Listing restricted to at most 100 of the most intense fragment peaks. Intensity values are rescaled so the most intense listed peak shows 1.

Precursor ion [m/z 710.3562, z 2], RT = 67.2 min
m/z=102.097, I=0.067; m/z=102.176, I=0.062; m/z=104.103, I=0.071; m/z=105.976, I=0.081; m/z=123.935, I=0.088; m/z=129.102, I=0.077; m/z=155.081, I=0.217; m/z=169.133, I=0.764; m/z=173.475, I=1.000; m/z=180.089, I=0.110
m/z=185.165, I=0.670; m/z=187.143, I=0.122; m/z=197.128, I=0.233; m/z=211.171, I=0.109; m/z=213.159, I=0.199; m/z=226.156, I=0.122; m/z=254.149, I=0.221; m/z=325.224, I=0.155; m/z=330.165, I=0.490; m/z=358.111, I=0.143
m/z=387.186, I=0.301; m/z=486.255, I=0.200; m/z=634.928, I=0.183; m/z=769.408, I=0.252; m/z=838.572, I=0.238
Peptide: IVDTGTSLM[Oxidation]VGPVD
Match confidence: 0.90
Theoretical neutral mass: 1418.6963 Da
Bond coverage: 4 of 13
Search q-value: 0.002
Protein's organism: Homo sapiens
Residues the ladder does not order: I1-V2, D3-G5, T6-V10, P12-D14
Marked peaks: a2 185.165; b2 213.159; VGP internal 254.149; y3 330.165; y4 387.186; b5 486.255; b8-H2O 769.408

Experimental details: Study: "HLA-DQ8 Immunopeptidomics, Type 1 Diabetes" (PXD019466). Source organism: Homo sapiens. Peptides presented by HLA-DQ8 were immunopurified from one EBV-transformed B lymphoblastoid cell line to identify linear, spliced and modified peptides. The design is a single sample split into HPLC fractions, with no comparison between conditions. Sample details: material: B lymphoblastoid cells (EBV-transformed), HLA-DQ8 immunopurified peptides; extract: anti-HLA-DQ immunoaffinity, acid elution. The analysis was done without digesting the sample with a protease. Instrument: Orbitrap Fusion.